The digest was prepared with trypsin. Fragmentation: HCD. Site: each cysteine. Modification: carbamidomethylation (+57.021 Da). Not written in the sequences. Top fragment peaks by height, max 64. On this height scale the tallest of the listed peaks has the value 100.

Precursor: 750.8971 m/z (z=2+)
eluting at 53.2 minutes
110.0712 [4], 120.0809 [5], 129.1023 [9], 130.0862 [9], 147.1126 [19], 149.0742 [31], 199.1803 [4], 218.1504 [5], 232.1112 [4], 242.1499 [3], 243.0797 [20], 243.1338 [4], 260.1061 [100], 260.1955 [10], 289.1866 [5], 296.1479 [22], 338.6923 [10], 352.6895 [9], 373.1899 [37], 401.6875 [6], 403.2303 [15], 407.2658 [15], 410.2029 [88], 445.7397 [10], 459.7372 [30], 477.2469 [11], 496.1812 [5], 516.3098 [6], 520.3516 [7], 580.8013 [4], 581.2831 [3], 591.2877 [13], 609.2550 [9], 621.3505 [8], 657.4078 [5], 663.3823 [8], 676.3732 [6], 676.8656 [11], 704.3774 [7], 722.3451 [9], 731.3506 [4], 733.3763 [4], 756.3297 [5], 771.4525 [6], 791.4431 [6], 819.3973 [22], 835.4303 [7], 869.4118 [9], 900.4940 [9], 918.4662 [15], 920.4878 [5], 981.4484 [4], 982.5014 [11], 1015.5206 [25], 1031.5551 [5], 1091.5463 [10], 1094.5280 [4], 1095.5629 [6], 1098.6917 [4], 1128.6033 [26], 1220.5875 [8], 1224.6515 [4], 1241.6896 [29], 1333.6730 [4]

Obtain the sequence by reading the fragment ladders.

The precursor is at m/z 750.8971, its charge is 2+, and its neutral mass is 1499.780 Da.

Beginning at water plus a proton (19.018), read the y ions from the C-terminus:
y1 147.1126: +128.0948 = K
y2 260.1955: +113.0829 = L/I
y3 407.2658: +147.0703 = F
y4 520.3516: +113.0858 = L/I
y5 657.4078: +137.0562 = H
y6 771.4525: +114.0447 = N
y7 900.4940: +129.0415 = E
y8 1015.5206: +115.0266 = D
y9 1128.6033: +113.0827 = L/I
y10 1241.6896: +113.0863 = L/I
From the end of the y ladder to the whole peptide (MH+): 259.10 = a gap consistent with C(+57.02) + V, or M + Q

b series (read from the N-terminus; start 1.007, a proton):
b2 260.1061: +259.0988 = a gap consistent with C(+57.02) + V, or M + Q
b3 373.1899: +113.0838 = L/I
b? 981.4484: +608.2585 = a stretch that the mass alone does not identify
b? 1094.5280: +113.0796 = L/I
Mass difference, last b ion to MH+ minus H2O: 388.25 = a stretch that the mass alone does not identify

Combined: <gap 259.0988>LLDENHLFLK. These steps give only the mass of each gap. Any L could be I.

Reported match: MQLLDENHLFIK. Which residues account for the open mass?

- MQ: calculated 259.099, observed 259.0988
The peptide's calculated mass is 1499.781 Da.

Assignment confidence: 99%
Marked peaks: imm. H (110.0712) | imm. F (120.0809) | y1-H2O (129.1023) | y1-NH3 (130.0862) | y1 (147.1126) | a2 (232.1112) | internal QL (242.1499) | b2-NH3 (243.0797) | b2 (260.1061) | y2 (260.1955) | b3 (373.1899) | y3 (407.2658) | internal DENH (496.1812) | y4 (520.3516) | y10^2 (621.3505) | y5 (657.4078) | y11-H2O^2 (676.3732) | y11-NH3^2 (676.8656) | y6 (771.4525) | y7 (900.4940) | b8 (981.4484) | y8 (1015.5206) | b9 (1094.5280) | y9 (1128.6033) | y10-NH3 (1224.6515) | y10 (1241.6896)